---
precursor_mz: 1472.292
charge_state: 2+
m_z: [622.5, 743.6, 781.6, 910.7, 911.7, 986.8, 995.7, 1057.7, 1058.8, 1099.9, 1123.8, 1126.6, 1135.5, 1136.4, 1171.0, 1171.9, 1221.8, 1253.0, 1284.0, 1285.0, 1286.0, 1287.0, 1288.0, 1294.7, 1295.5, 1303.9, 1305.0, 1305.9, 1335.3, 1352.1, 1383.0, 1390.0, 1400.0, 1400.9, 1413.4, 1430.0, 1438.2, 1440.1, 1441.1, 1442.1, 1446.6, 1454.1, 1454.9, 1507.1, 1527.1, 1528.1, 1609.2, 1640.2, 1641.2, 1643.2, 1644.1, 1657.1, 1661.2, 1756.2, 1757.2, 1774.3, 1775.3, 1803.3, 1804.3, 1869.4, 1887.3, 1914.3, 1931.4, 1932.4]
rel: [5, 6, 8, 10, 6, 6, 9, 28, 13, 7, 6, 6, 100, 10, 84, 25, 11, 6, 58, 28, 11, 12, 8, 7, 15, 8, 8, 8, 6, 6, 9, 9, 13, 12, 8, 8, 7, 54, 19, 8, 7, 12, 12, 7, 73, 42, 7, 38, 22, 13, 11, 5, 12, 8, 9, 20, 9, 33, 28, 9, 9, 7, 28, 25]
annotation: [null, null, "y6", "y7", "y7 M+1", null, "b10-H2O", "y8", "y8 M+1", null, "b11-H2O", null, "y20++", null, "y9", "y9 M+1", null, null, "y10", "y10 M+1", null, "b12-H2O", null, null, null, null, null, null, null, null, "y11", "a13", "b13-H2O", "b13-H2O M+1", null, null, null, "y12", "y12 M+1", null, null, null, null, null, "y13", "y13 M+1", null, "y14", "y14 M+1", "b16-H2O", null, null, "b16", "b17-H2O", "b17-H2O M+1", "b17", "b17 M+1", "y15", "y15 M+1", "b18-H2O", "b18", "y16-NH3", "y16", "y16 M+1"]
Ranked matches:
1. ELLFTAPGALQYLSGVILFEETLYQK: 99%
Modified residues: none
Elemental formula: C140H215N29O40
Matched intensity: 80%
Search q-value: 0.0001
Order not shown by the fragments: E1-A6, P7-L10, E21-K26

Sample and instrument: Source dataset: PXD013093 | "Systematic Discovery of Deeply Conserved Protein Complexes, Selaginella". Sample species: Selaginella moellendorffii. Sample details: run type: fraction series; material: green tissue; extract: native protein extract, size exclusion chromatography; fraction: SEC fraction 20. Proteolysis: trypsin. The mass spectrometer was Orbitrap Fusion Lumos. The fragment scans are low resolution (about ±0.5 m/z).